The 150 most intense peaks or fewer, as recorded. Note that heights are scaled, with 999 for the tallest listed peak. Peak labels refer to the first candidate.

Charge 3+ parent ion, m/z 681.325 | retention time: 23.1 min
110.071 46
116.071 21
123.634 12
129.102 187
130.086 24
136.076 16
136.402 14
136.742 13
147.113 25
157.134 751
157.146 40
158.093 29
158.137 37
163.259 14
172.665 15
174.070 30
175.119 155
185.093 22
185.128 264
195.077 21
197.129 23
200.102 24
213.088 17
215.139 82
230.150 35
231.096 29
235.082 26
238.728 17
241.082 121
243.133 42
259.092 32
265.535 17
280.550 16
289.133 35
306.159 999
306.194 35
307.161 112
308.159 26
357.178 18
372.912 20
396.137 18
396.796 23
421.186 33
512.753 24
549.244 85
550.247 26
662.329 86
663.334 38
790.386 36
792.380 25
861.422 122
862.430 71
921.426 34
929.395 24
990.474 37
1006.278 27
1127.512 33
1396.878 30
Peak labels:
175.119 → y1
306.159 → y2
421.186 → y3
549.244 → y4
662.329 → y5
790.386 → y6
861.422 → y7
990.474 → y8
185.128 → b2
158.093 → y1-NH3
289.133 → y2-NH3
157.134 → a2
200.102 → internal AQ
213.088 → internal ET-H2O
215.139 → internal LE-CO
230.150 → internal TK
231.096 → internal ET
241.082 → internal EE-H2O
243.133 → internal LE
259.092 → internal EE
357.178 → internal IQD
110.071 → Imm-H
158.137 → a2 M+1
307.161 → y2 M+1
550.247 → y4 M+1
663.334 → y5 M+1
862.430 → y7 M+1
Top hit: ALEEETKNHEAQIQDMR
P(correct): 99%
Monoisotopic mass: 2040.9535 Da
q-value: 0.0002
Protein match: Myosin-10 (MYH10, P35580)
Protein positions: 1182-1198
Taxon: Homo sapiens
Residues the ladder does not order: A1-L2, E3-H9

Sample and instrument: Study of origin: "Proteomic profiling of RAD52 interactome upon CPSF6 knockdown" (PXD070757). The sample derives from Homo sapiens. Sample conditions: strain: HEK293T; material: cells; genotype: control shRNA; extract: anti-FLAG immunoprecipitation. The sample was digested using trypsin. Fragment spectra were generated by HCD and measured on Q Exactive.